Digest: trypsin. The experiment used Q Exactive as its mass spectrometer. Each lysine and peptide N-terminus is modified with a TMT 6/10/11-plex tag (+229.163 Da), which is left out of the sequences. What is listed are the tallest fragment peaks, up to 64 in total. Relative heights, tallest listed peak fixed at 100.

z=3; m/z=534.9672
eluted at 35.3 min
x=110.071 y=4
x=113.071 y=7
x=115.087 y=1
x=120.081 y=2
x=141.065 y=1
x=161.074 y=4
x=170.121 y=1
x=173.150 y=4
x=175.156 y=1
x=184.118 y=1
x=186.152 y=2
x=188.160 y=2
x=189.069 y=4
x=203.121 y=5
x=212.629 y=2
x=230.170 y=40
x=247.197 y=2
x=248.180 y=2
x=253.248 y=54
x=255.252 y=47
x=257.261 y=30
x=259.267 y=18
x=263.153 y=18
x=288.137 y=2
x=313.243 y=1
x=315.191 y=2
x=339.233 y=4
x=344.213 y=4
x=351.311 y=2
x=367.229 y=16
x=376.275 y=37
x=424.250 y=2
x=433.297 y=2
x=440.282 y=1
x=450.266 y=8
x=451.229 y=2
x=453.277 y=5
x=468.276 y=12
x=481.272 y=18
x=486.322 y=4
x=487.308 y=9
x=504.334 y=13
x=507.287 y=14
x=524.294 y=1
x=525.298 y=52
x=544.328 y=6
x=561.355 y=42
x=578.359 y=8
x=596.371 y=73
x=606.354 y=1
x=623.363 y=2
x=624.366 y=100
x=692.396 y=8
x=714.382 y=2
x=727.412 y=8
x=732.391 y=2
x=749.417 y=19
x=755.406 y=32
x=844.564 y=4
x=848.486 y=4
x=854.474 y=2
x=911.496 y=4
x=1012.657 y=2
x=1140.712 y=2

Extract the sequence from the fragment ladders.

Precursor: m/z 534.9672; charge: 3+; neutral mass: 1601.880 Da.

y ladder (C-terminus first), start = water + proton (19.018):
y1 376.275: +357.257 = K(+229.16)
y2 504.334: +128.059 = Q
y3 561.355: +57.021 = G
y4 692.396: +131.041 = M
y5 749.417: +57.021 = G
y6 848.486: +99.069 = V
The whole peptide (MH+) lies 754.40 above the last y ion, matching unidentified residues

b ions read from the N-terminal end; the starting point is a proton (1.007):
b1 367.229: +366.222 = H with the terminal +229.16
b2 468.276: +101.047 = T
b3 525.298: +57.022 = G
b4 624.366: +99.068 = V
b5 755.406: +131.040 = M
b6 854.474: +99.068 = V
b7 911.496: +57.022 = G

The peptide comes out as HTGVMVGMGQK, calculated mass 1601.879 Da.

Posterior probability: 0.99
Matched peaks: y(1) = 376.275, y(2) = 504.334, y(3) = 561.355, y(4) = 692.396, y(5) = 749.417, y(6) = 848.486, b(1) = 367.229, b(1)²⁺ = 184.118, b(2) = 468.276, b(3) = 525.298, b(3)²⁺ = 263.153, b(4) = 624.366, b(5) = 755.406, b(6) = 854.474, b(7) = 911.496, y(2)-H2O = 486.322, y(2)-NH3 = 487.308, y(3)-NH3 = 544.328, y(5)-NH3 = 732.391, b(2)-H2O = 450.266, b(3)-H2O = 507.287, b(4)-H2O = 606.354, a(1) = 339.233, a(2) = 440.282, a(4) = 596.371, a(5) = 727.412, internal GM-CO = 161.074, internal GM = 189.069, internal GVM = 288.137, H immonium = 110.071, cleaved tag = 230.170